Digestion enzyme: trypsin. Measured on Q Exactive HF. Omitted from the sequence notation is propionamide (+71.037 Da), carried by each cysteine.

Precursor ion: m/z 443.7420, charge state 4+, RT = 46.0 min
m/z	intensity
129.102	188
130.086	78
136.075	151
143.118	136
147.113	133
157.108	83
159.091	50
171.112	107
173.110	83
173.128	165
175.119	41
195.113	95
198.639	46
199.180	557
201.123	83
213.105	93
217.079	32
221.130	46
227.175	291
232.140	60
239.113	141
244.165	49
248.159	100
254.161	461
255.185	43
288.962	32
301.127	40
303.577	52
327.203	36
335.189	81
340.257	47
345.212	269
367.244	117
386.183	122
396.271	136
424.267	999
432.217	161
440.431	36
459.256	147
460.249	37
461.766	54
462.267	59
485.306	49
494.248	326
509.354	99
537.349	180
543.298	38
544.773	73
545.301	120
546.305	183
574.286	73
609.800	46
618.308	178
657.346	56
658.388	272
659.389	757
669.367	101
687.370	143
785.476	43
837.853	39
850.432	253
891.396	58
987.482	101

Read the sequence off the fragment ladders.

The 4+ precursor ion, m/z 443.7420, has neutral mass 1770.939 Da.

y ions, from the C-terminus, starting at water plus a proton (19.018):
y1 147.113: +128.095 = K
y2 248.159: +101.046 = T
y3 345.212: +97.053 = P
y4 459.256: +114.044 = N
y5 574.286: +115.030 = D
y6 687.370: +113.084 = L/I
y7 850.432: +163.062 = Y
y8 987.482: +137.050 = H
From the last y ion up to MH+: 784.46 = an unresolved gap

b-ion ladder, read starting at the N-terminus, from a single proton (1.007):
b2 254.161: +253.154 = a mass that would fit P + R
b3 367.244: +113.083 = L/I
b4 424.267: +57.023 = G
b5 537.349: +113.082 = L/I
b7 785.476: +248.127 = a mass that would fit F + T

Combined: (253.154 Da)LGL(248.127 Da)HYLDNPTK. These steps give only the mass of each gap. L stands for leucine or isoleucine, which have the same mass.

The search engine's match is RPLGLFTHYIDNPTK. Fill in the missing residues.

253.154 = RP (calculated 253.154)
248.127 = FT (calculated 248.116)
Its calculated mass is 1770.942 Da, and the precursor gives 1770.939.

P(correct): 0.99
Interpreted peaks: 424.267: b4; 254.161: b2; 494.248: y8^2; 345.212: y3; 850.432: y7; 129.102: y1-H2O; 537.349: b5; 618.308: y10^2; 136.075: Y immonium; 459.256: y4; 687.370: y6; 239.113: int TH; 396.271: a4; 143.118: int LG-CO; 147.113: y1; 386.183: int FTH; 367.244: b3; 171.112: int LG; 987.482: y8; 248.159: y2; 509.354: a5; 173.110: y3^2; 130.086: y1-NH3; 544.773: y9^2; 574.286: y5; 462.267: b8^2 M+1; 657.346: b11^2; 461.766: b8^2; 609.800: y10-NH3^2; 221.130: y4-H2O^2; 785.476: b7; 175.119: b3-H2O^2; 301.127: int HY; 543.298: b9^2; 327.203: y3-H2O